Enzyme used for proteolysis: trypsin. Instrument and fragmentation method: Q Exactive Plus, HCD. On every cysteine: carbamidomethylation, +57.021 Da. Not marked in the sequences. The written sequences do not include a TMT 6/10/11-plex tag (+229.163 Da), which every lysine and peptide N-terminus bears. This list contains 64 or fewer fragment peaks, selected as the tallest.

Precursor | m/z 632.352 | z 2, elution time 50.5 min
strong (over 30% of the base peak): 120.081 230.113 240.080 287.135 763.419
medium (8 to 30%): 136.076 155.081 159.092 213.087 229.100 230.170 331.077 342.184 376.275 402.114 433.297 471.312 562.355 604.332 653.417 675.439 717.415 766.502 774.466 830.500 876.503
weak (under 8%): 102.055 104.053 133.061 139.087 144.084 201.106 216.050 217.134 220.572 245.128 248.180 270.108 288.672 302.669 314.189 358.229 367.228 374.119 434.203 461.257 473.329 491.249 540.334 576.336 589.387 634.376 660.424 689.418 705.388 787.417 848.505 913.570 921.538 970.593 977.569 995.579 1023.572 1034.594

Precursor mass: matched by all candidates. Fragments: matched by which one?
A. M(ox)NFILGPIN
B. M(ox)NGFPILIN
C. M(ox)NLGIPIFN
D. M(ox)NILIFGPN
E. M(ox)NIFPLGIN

Candidate D, M(ox)NILIFGPN.

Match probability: 99%
Assigned peaks:
104.053  M immonium
120.081  F immonium
133.061  y1
213.087  y2-NH3
230.113  y2
230.170  intact tag
270.108  y3-NH3
287.135  y3
434.203  y4
491.249  b2
540.334  b3-CH4SO
576.336  a3
604.332  b3
653.417  b4-CH4SO
689.418  a4
717.415  b4
766.502  b5-CH4SO
830.500  b5
913.570  b6-CH4SO
970.593  b7-CH4SO
977.569  b6
1034.594  b7